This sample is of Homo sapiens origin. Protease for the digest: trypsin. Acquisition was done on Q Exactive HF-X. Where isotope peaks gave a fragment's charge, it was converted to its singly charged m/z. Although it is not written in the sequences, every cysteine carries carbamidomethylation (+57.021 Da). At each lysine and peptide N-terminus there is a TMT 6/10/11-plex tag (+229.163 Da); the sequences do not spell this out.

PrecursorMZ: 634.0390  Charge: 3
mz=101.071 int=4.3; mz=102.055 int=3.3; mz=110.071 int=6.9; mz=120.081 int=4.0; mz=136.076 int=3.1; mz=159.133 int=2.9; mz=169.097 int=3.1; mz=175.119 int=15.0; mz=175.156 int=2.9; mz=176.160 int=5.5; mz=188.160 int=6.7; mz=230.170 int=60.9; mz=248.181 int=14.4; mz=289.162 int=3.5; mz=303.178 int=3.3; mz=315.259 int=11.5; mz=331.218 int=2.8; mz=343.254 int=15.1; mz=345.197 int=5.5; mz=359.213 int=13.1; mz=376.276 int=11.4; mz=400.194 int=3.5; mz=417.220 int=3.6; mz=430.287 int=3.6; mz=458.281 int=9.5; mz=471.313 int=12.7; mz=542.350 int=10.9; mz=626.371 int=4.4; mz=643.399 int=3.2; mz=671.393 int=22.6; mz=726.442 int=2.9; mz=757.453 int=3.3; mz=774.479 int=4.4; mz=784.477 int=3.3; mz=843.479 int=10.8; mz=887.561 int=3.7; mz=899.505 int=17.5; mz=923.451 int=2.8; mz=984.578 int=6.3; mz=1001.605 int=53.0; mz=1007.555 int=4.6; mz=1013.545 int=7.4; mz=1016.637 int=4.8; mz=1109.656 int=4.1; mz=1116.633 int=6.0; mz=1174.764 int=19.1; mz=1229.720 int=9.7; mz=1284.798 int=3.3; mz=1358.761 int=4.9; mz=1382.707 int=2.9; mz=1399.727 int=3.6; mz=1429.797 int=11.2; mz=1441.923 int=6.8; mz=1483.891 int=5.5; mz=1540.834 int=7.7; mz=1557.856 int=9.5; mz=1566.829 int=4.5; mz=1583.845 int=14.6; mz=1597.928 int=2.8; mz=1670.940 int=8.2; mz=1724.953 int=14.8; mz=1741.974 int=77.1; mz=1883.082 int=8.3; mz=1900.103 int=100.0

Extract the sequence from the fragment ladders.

The precursor is at m/z 634.0390, its charge is 3+, and its neutral mass is 1899.095 Da.

Starting from water plus a proton (19.018), the y series reads from the C-terminus:
y1 175.119: +156.101 = R
y2 303.178: +128.059 = Q
y3 417.220: +114.042 = N
y4 774.479: +357.259 = K(+229.16)
y5 887.561: +113.082 = L/I
y6 1001.605: +114.044 = N
y7 1116.633: +115.028 = D
y8 1229.720: +113.087 = L/I
y9 1358.761: +129.041 = E
y10 1429.797: +71.036 = A
y11 1557.856: +128.059 = Q
What is left from the last y ion to MH+: 342.25 = L/I with the terminal +229.16

The b series is read from the N-terminus and starts from a proton (1.007):
b1 343.254: +342.247 = L/I with the terminal +229.16
b2 471.313: +128.059 = Q
b3 542.350: +71.037 = A
b4 671.393: +129.043 = E
b5 784.477: +113.084 = L/I
b6 899.505: +115.028 = D
b7 1013.545: +114.040 = N
b9 1483.891: +470.346 = a gap that could be K(+229.16) + L/I
b10 1597.928: +114.037 = N
From the final b ion to the full peptide (MH+, water subtracted): 284.16 = a gap that could be Q + R

Peptide: LQAEIDNIKNQR | calculated mass: 1899.094 Da. Telling L from I takes more than these masses.

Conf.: 0.99
Identified fragments:
immonium Q	101.071
immonium E	102.055
y1	175.119
tag ion	230.170
y2	303.178
a1	315.259
b1	343.254
y3-17	400.194
y3	417.220
b2	471.313
b3	542.350
a4	643.399
b4	671.393
y4-17	757.453
y4	774.479
b5	784.477
y5	887.561
b6	899.505
y6-17	984.578
y6	1001.605
b7	1013.545
y7	1116.633
y8	1229.720
y9	1358.761
y10	1429.797
b9	1483.891
y11-17	1540.834
y11	1557.856
b10	1597.928
parent	1900.103